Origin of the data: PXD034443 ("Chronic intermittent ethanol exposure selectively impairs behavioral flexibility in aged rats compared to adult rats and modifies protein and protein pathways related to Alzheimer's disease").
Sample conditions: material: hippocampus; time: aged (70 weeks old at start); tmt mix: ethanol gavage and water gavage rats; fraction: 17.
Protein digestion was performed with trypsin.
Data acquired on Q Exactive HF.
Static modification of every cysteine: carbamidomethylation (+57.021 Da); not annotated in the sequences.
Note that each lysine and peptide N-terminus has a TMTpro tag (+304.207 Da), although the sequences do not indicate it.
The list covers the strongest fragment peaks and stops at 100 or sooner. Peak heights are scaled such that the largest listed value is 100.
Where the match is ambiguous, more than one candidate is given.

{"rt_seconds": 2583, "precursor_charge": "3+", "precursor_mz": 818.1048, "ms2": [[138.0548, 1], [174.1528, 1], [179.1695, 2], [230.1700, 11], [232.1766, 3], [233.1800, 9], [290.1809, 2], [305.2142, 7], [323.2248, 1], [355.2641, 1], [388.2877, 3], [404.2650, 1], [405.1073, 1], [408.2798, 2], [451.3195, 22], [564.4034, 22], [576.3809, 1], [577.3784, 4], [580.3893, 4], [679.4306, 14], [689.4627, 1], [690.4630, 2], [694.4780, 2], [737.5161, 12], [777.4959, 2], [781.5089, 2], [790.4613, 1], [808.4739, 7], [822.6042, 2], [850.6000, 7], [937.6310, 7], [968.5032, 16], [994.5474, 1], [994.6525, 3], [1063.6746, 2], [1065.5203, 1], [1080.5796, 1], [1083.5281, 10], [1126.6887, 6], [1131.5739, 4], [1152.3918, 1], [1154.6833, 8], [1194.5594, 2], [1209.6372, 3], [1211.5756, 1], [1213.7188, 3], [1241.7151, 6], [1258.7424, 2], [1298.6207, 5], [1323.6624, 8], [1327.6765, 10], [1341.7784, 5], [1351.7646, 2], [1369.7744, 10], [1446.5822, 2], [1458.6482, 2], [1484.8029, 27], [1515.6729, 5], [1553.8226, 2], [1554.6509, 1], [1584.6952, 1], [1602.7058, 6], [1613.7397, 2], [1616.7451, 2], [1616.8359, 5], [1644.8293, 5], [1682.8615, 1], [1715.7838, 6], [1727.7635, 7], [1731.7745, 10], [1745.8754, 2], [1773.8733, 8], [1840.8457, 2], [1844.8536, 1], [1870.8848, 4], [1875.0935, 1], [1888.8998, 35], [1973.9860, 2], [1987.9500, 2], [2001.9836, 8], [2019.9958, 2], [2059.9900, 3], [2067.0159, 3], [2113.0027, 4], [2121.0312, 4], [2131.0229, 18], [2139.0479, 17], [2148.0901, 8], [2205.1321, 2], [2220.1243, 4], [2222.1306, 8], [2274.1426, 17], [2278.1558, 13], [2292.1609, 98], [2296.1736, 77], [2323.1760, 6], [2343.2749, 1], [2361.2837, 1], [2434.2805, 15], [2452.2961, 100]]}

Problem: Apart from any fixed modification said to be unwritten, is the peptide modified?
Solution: No, none.

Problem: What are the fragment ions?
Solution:
451.3195,y1 +K
564.4034,y2 +L
679.4306,y3 +D
808.4739,y4 +E
968.5032,y5 +C
1083.5281,y6 +D
1298.6207,y8 +SQ
1458.6482,y9 +C
1515.6729,y10 +G
1602.7058,y11 +S
1715.7838,y12 +L
737.5161,b1 +K
850.6000,b2 +L
937.6310,b3 +S
994.6525,b4 +G
1154.6833,b5 +C
1241.7151,b6 +S
1369.7744,b7 +Q
1484.8029,b8 +D
1644.8293,b9 +C
1773.8733,b10 +E
1888.8998,b11 +D
2001.9836,b12 +L
790.4613,y4-18
1065.5203,y6-18
1194.5594,y7-17
1584.6952,y11-18
1351.7646,b7-18
1870.8848,b11-18
822.6042,a2
1126.6887,a5
1213.7188,a6
1341.7784,a7
1616.8359,a9
1745.8754,a10
1973.9860,a12
2452.2961,prec
405.1073,int(DCE)
305.2142,intact tag

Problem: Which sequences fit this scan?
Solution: KLSGCSQDCEDLK (0.99)